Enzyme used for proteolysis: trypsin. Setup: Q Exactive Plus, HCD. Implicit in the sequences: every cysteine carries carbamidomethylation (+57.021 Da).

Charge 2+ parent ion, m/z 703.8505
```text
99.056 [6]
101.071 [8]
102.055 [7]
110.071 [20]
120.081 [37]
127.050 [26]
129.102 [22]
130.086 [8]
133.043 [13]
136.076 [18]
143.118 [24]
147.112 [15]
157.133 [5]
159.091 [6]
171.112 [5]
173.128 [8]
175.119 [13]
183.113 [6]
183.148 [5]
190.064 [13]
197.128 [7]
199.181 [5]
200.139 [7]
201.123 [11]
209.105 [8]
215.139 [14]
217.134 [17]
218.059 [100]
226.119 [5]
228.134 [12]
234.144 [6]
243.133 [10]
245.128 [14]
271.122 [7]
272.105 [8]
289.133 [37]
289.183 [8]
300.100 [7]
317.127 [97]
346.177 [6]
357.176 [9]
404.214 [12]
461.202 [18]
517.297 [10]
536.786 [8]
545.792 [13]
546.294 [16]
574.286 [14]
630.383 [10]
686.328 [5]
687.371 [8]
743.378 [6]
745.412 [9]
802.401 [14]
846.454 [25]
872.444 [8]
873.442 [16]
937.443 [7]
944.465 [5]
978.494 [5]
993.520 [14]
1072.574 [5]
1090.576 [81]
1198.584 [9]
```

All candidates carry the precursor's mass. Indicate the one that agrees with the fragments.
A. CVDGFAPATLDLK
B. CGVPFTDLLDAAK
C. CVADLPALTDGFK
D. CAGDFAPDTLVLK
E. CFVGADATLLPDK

CGVPFTDLLDAAK, labeled B.

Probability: 0.99
Ions assigned: [(147.11, "y1"), (289.18, "y3"), (404.21, "y4"), (517.30, "y5"), (630.38, "y6"), (745.41, "y7"), (846.45, "y8"), (993.52, "y9"), (1090.58, "y10"), (545.79, "y10 2+"), (218.06, "b2"), (317.13, "b3"), (129.10, "y1-H2O"), (130.09, "y1-NH3"), (200.14, "y2-H2O"), (201.12, "y2-NH3"), (1072.57, "y10-H2O"), (536.79, "y10-H2O 2+"), (133.04, "a1"), (190.06, "a2"), (289.13, "a3"), (197.13, "int(VP)"), (217.13, "int(PF-CO)"), (245.13, "int(PF)"), (346.18, "int(PFT)"), (461.20, "int(PFTD)"), (574.29, "int(PFTDL)"), (687.37, "int(PFTDLL)"), (120.08, "imm F"), (546.29, "y10 2+ 13C")]